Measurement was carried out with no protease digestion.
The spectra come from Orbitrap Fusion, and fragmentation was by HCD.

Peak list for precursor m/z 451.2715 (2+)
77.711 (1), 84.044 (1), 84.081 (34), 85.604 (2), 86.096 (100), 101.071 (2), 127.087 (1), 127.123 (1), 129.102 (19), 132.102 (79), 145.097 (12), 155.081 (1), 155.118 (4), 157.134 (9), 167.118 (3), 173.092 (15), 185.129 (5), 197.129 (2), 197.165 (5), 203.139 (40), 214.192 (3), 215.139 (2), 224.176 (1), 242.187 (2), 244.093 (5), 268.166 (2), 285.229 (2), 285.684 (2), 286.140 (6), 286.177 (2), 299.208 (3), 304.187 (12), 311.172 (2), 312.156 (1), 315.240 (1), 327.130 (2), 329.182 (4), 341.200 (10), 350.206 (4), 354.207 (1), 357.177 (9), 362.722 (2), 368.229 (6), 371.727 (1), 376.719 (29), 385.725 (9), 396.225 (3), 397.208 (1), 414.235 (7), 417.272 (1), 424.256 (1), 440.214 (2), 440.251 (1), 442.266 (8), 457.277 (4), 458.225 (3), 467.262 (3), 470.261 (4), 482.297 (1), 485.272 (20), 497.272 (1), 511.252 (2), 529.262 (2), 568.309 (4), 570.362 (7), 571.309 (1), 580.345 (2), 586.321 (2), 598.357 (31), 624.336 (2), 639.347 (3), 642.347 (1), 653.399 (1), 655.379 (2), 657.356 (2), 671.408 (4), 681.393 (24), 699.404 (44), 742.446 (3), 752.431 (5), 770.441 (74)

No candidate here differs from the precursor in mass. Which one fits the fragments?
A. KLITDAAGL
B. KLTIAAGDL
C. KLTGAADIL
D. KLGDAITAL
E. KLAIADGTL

Choice D (KLGDAITAL).

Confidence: 99%
Peak labels:
86.096: immonium L/I
132.102: y1
770.441: b8
699.404: b7
203.139: y2
84.081: immonium K-NH3
598.357: b6
376.719: b8-H2O++
681.393: b7-H2O
485.272: b5
173.092: int(TA)
145.097: int(TA-CO)
304.187: y3
341.200: b7-H2O++
357.177: int(LGDA)
385.725: b8++
442.266: precursor-H2O++
414.235: b4
570.362: a6
286.140: int(LGD)
244.093: int(GDA)
185.129: y2-H2O
752.431: b8-H2O
350.206: b7++
671.408: a7
457.277: a5
299.208: b3
742.446: a8
214.192: a2
396.225: b4-H2O
467.262: b5-H2O
242.187: b2
580.345: b6-H2O
286.177: y3-H2O
197.129: int(IT-H2O)
215.139: int(IT)
155.081: int(TA-H2O)
224.176: b2-H2O
642.347: y7-H2O
417.272: y4
397.208: b4-NH3